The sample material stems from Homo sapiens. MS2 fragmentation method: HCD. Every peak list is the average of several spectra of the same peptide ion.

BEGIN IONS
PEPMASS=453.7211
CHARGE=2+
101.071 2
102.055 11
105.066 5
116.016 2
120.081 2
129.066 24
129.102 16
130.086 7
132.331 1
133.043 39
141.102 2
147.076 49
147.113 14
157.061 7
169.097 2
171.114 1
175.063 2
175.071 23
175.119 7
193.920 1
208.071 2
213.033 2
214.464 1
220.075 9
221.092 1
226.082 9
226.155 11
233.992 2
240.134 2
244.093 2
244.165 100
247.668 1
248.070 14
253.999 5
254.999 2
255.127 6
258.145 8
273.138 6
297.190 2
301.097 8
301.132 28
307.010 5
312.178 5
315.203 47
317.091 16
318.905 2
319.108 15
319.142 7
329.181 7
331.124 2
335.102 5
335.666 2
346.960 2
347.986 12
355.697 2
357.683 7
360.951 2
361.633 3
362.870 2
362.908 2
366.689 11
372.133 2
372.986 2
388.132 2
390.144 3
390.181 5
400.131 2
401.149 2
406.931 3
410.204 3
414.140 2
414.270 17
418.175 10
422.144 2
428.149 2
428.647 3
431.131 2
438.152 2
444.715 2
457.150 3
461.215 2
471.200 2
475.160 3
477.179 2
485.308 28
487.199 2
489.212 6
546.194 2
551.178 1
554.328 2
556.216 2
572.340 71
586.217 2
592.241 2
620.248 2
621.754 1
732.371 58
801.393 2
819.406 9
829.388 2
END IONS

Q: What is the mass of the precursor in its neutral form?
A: Computed: 905.428 Da. Method: (m/z − 1.00728) × 2.

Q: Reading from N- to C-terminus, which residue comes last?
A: It is lysine (K).

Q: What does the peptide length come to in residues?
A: The peptide is 9 residues long.

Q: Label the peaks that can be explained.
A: y1-H2O at 129.102 | y1-NH3 at 130.086 | Imm-C(cam) at 133.043 | internal AP-CO at 141.102 | a2 at 147.076 | y1 at 147.113 | b2-H2O at 157.061 | internal AP at 169.097 | internal AV at 171.114 | b2 at 175.071 | internal SC(cam)-CO at 220.075 | y2-H2O at 226.155 | internal SAV-H2O at 240.134 | y2 at 244.165 | internal SC(cam) at 248.070 | internal SAV at 258.145 | y3-H2O at 297.190 | internal C(cam)SA-H2O at 301.097 | y3 at 315.203 | b3-H2O at 317.091 | internal C(cam)SA at 319.108 | internal SAVA at 329.181 | b3 at 335.102 | y7-H2O^2 at 357.683 | y7^2 at 366.689 | y8^2 at 410.204 | y4 at 414.270 | internal C(cam)SAV at 418.175 | p-H2O^2 at 444.715 | b5-H2O at 475.160 | y5 at 485.308 | y6-H2O at 554.328 | y6 at 572.340 | b6 at 592.241 | y7 at 732.371 | y8-H2O at 801.393 | y8 at 819.406

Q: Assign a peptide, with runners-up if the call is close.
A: {"SSC(cam)SAVAPK": "99%"}

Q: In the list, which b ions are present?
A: b2, b3 and b6.

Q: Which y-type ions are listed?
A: y1, y2, y3, y4, y5, y6, y7 and y8.